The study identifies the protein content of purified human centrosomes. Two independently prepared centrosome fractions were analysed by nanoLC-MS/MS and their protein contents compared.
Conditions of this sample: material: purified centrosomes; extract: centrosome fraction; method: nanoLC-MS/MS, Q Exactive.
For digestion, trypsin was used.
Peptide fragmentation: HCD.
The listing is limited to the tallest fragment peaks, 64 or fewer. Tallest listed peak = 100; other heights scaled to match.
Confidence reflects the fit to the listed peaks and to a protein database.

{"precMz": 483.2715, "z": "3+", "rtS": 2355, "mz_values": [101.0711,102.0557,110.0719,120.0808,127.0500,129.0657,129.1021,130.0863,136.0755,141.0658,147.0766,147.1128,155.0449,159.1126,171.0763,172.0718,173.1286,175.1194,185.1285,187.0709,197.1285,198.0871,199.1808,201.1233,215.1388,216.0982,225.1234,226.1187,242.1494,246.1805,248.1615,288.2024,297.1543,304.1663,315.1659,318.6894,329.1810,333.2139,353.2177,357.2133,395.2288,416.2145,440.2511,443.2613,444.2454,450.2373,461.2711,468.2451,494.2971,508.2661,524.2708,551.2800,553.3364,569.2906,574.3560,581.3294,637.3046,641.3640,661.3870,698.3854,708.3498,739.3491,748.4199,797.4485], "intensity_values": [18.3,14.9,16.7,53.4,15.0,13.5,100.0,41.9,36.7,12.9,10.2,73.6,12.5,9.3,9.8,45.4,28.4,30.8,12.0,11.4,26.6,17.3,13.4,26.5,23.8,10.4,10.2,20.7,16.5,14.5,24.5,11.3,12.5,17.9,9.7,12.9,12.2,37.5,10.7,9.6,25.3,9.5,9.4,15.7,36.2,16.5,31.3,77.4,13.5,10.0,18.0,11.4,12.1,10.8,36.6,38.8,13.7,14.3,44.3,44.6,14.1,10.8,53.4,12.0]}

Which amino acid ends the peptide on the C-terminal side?
That is lysine (K).

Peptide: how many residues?
13 amino acid residues.

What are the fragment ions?
147.11: y1
246.18: y2
333.21: y3
461.27: y4
574.36: y5
661.39: y6
748.42: y7
129.10: y1-18
130.09: y1-17
443.26: y4-18
444.25: y4-17
225.12: b2-18
353.22: b3-18
468.25: b4-18
581.33: b5-18
102.06: a1
215.14: a2
297.15: int. QSV-18
315.17: int. QSV
329.18: int. SLQ
357.21: int. LKD
416.21: int. SSLQ
101.07: imm(Q)

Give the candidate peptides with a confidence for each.
ELKDLTSSLQSVK (near certain, 99%)

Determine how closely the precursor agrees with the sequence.
Calculation gives m/z 483.2716, hence an error of -0.2 ppm.

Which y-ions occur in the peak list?
y1, y2, y3, y4, y5, y6 and y7.

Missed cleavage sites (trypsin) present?
Total missed: 1 (after K3).